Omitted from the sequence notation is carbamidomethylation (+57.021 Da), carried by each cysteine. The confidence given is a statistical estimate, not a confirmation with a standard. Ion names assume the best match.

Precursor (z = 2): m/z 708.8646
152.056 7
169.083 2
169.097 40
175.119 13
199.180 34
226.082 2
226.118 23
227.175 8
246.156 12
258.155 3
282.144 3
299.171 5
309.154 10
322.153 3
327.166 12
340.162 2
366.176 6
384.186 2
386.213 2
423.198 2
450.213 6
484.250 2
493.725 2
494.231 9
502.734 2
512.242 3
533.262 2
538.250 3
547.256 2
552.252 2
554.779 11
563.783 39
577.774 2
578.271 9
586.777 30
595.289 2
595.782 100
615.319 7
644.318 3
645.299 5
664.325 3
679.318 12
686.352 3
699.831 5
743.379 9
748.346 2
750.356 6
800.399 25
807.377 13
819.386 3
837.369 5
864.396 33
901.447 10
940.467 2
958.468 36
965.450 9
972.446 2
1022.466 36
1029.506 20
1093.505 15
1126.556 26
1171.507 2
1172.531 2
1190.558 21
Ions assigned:
175.119 y1 +R
322.153 y2 +M[Oxidation]
450.213 y3 +Q
578.271 y4 +Q
679.318 y5 +T
750.356 y6 +A
807.377 y7 +G
864.396 y8 +G
965.450 y9 +T
1022.466 y10 +G
1093.505 y11 +A
547.256 y11++
1190.558 y12 +P
595.782 y12++
227.175 b2 +LI
258.155 y2-CH4SO
386.213 y3-CH4SO
615.319 y5-CH4SO
743.379 y7-CH4SO
800.399 y8-CH4SO
901.447 y9-CH4SO
958.468 y10-CH4SO
502.734 y10-H2O++
1029.506 y11-CH4SO
538.250 y11-H2O++
1126.556 y12-CH4SO
563.783 y12-CH4SO++
586.777 y12-H2O++
199.180 a2
169.097 internal PA
226.118 internal PAG
327.166 internal PAGT
384.186 internal PAGTG
Sequence: LIPAGTGGATQQM[Oxidation]R
Est. probability: 0.99
Modified residues: oxidation on M13
Theoretical neutral mass: 1415.7191 Da
Mass error: -3.1 ppm
Protein: DNA-directed RNA polymerase subunit beta' (rpoC, Q5LMQ6)
Measured neutral mass: 1415.715 Da
Order taken from the database: none

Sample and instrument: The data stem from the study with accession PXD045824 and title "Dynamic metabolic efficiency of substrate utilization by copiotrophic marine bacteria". The study covers Alteromonas macleodii and Ruegeria pomeroyi DSS-3. Sample details: strain: DSS-3; material: cells; medium: acetate. Proteins were digested with trypsin. Spectra were acquired on Orbitrap Fusion.